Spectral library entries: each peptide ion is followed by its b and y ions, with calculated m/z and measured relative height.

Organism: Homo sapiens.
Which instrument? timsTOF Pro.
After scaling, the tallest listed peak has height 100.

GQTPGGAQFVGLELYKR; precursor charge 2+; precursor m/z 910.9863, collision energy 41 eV
1124.646:100 y9
878.509:66 y7
1252.705:48 y10
1534.838:45 y14
844.395:40 b9
943.463:39 b10
569.268:33 b7
697.326:29 b8
384.188:26 b4
303.214:24 y2
977.578:24 y8
579.361:23 y4
287.135:14 b3

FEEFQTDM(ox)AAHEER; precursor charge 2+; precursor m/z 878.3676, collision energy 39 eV
553.229:100 b4
570.263:68 y4
1075.447:64 y9
712.337:62 y6
433.204:56 y3
277.118:54 b2
681.288:39 b5
859.373:37 y7
406.161:27 b3
641.300:11 y5
974.400:11 y8

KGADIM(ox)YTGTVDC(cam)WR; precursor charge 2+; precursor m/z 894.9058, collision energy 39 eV
896.418:100 b8
372.188:53 b4
636.256:53 y4
521.229:51 y3
994.441:37 y8
1304.540:36 y10
893.393:34 y7
361.198:32 y2
257.161:29 b3
836.372:28 y6
485.272:25 b5
735.324:22 y5
1268.583:20 b12
1157.504:16 y9
795.371:15 b7
632.307:14 b6

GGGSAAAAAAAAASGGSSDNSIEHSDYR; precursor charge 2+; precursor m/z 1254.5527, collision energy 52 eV
685.326:100 b10
614.289:92 b9
338.182:81 y2
1120.502:58 y9
677.300:54 y5
806.343:54 y6
543.252:49 b8
472.215:43 b7
827.401:43 b12
401.178:40 b6
453.209:39 y3
756.363:36 b11
898.438:32 b13
1681.705:29 y16
540.241:24 y4
985.470:18 b14
919.427:18 y7
1235.529:11 y10
1466.614:9 y13

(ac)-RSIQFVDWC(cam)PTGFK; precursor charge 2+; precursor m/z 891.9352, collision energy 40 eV
773.430:100 b6
351.203:90 y3
294.181:72 y2
549.303:72 y5
674.362:69 b5
888.457:60 b7
1234.567:58 b9
527.294:53 b4
895.413:49 y7
709.334:42 y6
1109.508:38 y9
1584.752:38 y13
399.235:33 b3
1074.537:33 b8
1489.689:19 b12

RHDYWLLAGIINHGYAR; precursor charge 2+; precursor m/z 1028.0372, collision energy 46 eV
409.194:100 b3
1055.542:73 b8
603.300:62 y5
466.241:59 y4
871.421:51 b6
572.258:40 b4
717.343:34 y6